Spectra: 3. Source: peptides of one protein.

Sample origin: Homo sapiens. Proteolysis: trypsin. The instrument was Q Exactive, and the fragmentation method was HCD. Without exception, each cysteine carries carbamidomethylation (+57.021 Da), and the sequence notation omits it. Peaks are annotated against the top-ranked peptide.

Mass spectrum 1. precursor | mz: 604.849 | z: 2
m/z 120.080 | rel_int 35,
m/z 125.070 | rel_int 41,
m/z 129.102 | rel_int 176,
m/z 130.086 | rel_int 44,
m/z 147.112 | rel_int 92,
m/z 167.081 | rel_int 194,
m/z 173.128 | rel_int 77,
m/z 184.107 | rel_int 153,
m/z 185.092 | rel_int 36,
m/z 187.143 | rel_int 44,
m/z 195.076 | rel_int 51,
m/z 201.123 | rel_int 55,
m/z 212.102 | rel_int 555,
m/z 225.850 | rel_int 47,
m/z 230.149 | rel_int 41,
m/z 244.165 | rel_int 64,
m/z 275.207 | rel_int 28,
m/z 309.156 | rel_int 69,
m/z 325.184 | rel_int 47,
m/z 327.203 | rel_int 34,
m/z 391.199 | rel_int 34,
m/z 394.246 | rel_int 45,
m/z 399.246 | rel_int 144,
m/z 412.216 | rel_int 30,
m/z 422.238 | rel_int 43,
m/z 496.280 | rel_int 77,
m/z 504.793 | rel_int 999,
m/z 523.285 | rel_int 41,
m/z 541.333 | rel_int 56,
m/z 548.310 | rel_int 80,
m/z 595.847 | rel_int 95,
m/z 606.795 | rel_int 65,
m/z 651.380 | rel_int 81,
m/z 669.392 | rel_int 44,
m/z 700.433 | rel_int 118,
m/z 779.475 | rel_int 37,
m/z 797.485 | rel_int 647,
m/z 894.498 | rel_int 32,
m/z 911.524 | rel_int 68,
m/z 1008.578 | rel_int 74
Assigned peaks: 147.112 (y_1 +K) | 275.207 (y_2 +K) | 700.433 (y_6) | 797.485 (y_7 +P) | 399.246 (y_7²⁺) | 911.524 (y_8 +N) | 1008.578 (y_9 +P) | 504.793 (y_9²⁺) | 548.310 (y_10²⁺ +S) | 201.123 (b_2 +LS) | 412.216 (b_4 +PN) | 129.102 (y_1-H2O) | 130.086 (y_1-NH3) | 779.475 (y_7-H2O) | 894.498 (y_8-NH3) | 496.280 (y_9-NH3²⁺) | 523.285 (b_10-NH3²⁺) | 173.128 (a_2) | 595.847 (prec-H2O²⁺) | 167.081 (int SP-H2O) | 184.107 (int PN-CO) | 185.092 (int SP) | 212.102 (int PN) | 230.149 (int TK) | 309.156 (int PNP) | 325.184 (int PNL) | 422.238 (int PPNL) | 651.380 (int PPNLTK)
Best match: LSPNPPNLTKK
Probability: 0.99
Next best: -

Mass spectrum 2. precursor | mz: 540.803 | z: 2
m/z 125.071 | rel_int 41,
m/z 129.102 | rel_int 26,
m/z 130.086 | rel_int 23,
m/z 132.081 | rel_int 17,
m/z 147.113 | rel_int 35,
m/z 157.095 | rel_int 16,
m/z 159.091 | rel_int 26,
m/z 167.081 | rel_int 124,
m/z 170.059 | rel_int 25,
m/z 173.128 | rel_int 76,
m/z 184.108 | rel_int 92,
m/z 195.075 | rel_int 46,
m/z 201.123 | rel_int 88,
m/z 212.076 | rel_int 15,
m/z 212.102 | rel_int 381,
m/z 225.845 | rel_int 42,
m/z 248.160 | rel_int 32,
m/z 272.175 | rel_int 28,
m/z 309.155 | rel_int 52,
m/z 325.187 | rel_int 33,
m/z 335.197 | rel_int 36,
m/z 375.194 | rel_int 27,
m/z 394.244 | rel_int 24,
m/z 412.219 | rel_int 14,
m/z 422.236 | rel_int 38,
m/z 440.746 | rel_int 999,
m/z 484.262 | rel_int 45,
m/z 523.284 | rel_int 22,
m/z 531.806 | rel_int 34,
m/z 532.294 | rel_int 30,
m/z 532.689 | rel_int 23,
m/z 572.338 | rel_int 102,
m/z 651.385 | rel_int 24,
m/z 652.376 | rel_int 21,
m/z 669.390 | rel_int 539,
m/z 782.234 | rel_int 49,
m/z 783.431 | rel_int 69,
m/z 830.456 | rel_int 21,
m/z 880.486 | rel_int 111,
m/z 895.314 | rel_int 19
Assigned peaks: 147.113 (y_1 +K) | 248.160 (y_2 +T) | 572.338 (y_5 +PNL) | 669.390 (y_6 +P) | 335.197 (y_6²⁺) | 783.431 (y_7 +N) | 880.486 (y_8 +P) | 440.746 (y_8²⁺) | 484.262 (y_9²⁺ +S) | 201.123 (b_2 +LS) | 412.219 (b_4 +PN) | 129.102 (y_1-H2O) | 130.086 (y_1-NH3) | 651.385 (y_6-H2O) | 173.128 (a_2) | 532.294 (prec-NH3²⁺) | 184.108 (int PN-CO) | 212.102 (int PN) | 309.155 (int PNP) | 325.187 (int PNL) | 422.236 (int PPNL) | 523.284 (int PPNLT)
Best match: LSPNPPNLTK
Probability: 0.99
Next best: -

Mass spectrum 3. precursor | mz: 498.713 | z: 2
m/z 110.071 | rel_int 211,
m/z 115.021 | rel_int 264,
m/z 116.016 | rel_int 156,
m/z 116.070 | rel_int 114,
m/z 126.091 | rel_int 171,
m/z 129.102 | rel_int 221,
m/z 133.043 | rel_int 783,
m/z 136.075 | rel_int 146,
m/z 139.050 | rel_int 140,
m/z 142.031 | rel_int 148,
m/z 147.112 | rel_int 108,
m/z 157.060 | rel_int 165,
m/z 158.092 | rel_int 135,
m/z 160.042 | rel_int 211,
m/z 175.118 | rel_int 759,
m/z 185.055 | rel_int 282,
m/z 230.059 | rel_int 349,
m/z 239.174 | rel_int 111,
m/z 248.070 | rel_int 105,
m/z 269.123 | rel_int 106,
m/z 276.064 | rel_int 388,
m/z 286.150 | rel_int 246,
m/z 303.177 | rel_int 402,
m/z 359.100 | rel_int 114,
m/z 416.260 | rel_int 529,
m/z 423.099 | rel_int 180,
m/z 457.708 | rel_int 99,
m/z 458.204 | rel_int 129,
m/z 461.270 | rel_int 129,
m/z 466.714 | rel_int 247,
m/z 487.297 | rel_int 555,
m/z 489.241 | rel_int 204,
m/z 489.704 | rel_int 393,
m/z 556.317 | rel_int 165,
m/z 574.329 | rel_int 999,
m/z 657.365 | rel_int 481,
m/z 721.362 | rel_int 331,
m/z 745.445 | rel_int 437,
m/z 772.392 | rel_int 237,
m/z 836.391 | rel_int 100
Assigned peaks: 175.118 (y_1 +R) | 303.177 (y_2 +Q) | 416.260 (y_3 +L) | 487.297 (y_4 +A) | 574.329 (y_5 +S) | 721.362 (y_6 +M[Oxidation]) | 836.391 (y_7 +D) | 276.064 (b_2 +CD) | 423.099 (b_3 +M[Oxidation]) | 158.092 (y_1-NH3) | 286.150 (y_2-NH3) | 556.317 (y_5-H2O) | 657.365 (y_6-CH4SO) | 772.392 (y_7-CH4SO) | 359.100 (b_3-CH4SO) | 133.043 (a_1) | 248.070 (a_2) | 466.714 (prec-CH4SO²⁺) | 489.704 (prec-H2O²⁺)
Best match: CDM[Oxidation]SALQR
Probability: 0.99
Next best: -

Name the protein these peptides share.
SWI/SNF-related matrix-associated actin-dependent regulator of chromatin subfamily A member 4 (SMARCA4, P51532).